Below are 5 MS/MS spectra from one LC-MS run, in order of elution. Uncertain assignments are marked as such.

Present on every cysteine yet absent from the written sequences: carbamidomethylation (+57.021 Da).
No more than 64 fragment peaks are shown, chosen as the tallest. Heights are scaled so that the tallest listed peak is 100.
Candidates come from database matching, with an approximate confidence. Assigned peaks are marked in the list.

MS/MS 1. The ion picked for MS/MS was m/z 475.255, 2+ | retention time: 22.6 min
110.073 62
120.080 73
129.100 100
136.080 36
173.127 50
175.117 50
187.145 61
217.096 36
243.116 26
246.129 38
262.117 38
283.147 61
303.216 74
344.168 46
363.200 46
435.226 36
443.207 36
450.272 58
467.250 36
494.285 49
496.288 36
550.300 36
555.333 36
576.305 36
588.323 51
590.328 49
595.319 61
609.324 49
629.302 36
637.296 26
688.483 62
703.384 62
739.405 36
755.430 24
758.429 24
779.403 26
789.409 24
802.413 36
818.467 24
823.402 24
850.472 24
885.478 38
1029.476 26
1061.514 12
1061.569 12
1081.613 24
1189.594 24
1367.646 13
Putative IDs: no peptide assigned

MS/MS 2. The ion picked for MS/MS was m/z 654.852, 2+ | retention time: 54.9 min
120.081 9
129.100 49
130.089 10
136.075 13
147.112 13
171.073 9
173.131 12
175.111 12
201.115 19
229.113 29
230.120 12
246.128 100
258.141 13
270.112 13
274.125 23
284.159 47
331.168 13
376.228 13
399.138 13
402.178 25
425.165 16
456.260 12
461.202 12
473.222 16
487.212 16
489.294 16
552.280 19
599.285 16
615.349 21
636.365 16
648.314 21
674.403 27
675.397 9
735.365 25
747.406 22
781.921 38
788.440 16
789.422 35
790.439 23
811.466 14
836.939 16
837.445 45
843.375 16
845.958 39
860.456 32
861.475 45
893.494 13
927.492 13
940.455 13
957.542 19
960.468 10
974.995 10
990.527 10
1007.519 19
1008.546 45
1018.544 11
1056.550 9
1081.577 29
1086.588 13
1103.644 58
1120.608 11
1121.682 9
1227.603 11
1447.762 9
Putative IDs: no reliable match

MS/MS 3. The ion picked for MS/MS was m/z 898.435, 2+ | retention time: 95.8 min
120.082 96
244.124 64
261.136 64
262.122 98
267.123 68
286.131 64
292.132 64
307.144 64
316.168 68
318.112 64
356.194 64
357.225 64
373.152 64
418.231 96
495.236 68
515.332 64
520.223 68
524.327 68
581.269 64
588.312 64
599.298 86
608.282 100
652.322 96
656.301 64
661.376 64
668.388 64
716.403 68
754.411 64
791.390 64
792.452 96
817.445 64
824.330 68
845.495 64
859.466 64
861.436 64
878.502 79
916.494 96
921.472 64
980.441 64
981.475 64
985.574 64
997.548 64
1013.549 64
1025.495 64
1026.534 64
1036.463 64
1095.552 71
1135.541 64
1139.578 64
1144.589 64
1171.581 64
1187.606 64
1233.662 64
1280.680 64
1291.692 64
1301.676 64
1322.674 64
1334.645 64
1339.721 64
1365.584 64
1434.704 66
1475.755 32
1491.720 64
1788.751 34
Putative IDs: no reliable match

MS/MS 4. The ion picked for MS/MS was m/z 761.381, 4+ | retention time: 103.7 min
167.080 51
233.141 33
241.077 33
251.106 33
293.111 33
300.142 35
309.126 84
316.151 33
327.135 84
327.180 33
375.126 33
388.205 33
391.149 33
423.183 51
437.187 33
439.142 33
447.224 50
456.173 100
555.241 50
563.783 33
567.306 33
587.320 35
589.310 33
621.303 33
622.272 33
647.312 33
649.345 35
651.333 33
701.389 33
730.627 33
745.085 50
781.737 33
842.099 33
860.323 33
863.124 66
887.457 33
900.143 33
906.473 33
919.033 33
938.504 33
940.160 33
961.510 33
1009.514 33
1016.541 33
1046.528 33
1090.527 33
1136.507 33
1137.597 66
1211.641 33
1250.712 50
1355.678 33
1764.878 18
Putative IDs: no confident match

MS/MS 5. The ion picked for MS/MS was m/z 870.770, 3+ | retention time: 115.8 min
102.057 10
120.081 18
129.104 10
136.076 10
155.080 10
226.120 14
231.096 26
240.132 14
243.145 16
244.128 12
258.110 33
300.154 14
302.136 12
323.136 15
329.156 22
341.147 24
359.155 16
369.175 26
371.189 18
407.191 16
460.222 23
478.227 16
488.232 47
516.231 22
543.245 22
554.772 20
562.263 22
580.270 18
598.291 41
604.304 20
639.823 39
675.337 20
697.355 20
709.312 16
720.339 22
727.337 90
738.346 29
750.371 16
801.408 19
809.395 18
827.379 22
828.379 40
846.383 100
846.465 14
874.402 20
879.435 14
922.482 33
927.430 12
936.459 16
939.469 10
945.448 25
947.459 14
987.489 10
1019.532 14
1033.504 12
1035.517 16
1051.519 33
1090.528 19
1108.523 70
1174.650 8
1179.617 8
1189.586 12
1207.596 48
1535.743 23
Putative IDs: no confident match

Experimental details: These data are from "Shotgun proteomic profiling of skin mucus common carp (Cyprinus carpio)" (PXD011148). Species: Cyprinus carpio. Sample conditions: material: skin mucus; treatment: non-exposed control; group: non-exposed control. The protease here was trypsin. The mass spectrometer used for acquisition was TripleTOF 5600.